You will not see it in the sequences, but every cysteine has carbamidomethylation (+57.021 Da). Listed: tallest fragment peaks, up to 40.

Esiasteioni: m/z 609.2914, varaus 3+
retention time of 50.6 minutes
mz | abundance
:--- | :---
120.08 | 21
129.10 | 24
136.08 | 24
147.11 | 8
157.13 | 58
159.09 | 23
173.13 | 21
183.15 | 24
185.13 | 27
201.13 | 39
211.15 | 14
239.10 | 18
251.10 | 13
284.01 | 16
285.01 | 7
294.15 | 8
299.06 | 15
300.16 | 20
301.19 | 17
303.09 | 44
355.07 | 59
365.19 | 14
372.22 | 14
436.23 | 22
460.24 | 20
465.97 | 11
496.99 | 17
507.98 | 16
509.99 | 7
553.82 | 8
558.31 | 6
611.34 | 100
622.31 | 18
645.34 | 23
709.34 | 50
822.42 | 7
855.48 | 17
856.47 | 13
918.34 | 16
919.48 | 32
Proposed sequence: ALDYNNDTPLSWAAM(ox)K
Confidence in the match: 0.99
Lower-ranked matches: -
Modifications: oxidation on M15 | Formula: C80H120N20O27S | Calculated mass: 1824.8353 Da | Error: +9.4 ppm | Neutral mass: 1824.852 Da | Order taken from the database: A1-L2, Y4-T8
Peak identities:
147.11	y1
294.15	y2
365.19	y3
436.23	y4
622.31	y5
709.34	y6
822.42	y7
919.48	y8
460.24	y8^2
185.13	b2
300.16	b3
129.10	y1-H2O
301.19	y3-CH4SO
372.22	y4-CH4SO
558.31	y5-CH4SO
645.34	y6-CH4SO
855.48	y8-CH4SO
157.13	a2
136.08	imm Y
159.09	imm W

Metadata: Source organism: Homo sapiens. Fragmentation technique: HCD.